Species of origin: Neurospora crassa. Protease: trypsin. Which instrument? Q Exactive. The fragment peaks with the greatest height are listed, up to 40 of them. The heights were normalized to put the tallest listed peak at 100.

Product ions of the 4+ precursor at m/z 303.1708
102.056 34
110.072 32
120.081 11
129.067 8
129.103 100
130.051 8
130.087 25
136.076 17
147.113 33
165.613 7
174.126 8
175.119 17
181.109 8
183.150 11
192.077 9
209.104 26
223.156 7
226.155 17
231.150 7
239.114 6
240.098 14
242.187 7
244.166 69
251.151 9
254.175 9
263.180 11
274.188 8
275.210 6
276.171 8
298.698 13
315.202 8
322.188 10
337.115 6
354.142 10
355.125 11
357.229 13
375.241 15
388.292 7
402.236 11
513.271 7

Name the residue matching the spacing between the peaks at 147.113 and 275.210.
They sit 128.097 apart, and that matches lysine (K) (residue mass 128.095).

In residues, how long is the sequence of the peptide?
The peptide is 10 residues long.

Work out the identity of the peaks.
147.113 (y1); 275.210 (y2); 388.292 (y3); 263.180 (y4++); 298.698 (y5++); 129.103 (y1-H2O); 130.087 (y1-NH3); 239.114 (b2-H2O); 240.098 (b2-NH3); 354.142 (b3-H2O); 355.125 (b3-NH3); 322.188 (int IAH); 102.056 (imm E); 110.072 (imm H)

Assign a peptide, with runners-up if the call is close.
QQDEIAHIKK (99%)